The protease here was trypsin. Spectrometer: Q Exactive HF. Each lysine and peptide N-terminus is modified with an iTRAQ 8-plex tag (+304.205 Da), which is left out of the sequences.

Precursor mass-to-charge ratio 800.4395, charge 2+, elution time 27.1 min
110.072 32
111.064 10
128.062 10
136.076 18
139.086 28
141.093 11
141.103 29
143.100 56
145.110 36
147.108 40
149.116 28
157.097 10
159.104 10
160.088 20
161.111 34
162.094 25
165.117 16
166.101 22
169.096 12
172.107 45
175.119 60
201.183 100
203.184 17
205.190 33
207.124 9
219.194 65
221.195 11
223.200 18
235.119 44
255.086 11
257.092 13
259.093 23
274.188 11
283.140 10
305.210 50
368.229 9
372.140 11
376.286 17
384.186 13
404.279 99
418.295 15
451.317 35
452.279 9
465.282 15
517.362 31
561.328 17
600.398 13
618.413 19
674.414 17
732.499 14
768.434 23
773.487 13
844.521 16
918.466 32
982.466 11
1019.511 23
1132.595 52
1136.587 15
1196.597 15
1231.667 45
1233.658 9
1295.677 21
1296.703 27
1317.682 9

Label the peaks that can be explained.
immonium Y at 136.076, y1 at 175.119, cleaved tag at 305.210, a1 at 376.286, b1 at 404.279, b2 at 517.362, b3-H2O at 600.398, b3 at 618.413, y8-CH4SO at 918.466, y8 at 982.466, y9-CH4SO at 1019.511, y10-CH4SO at 1132.595, b7-H2O at 1136.587, y10 at 1196.597

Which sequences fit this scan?
VLTPEM(ox)YASLR
Conf.: very high

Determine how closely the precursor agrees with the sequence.
Error in ppm: 0.0 (calculated m/z 800.4395).

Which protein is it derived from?
creatine kinase (CKB, A0A3Q1GAZ8), residues 33 to 43.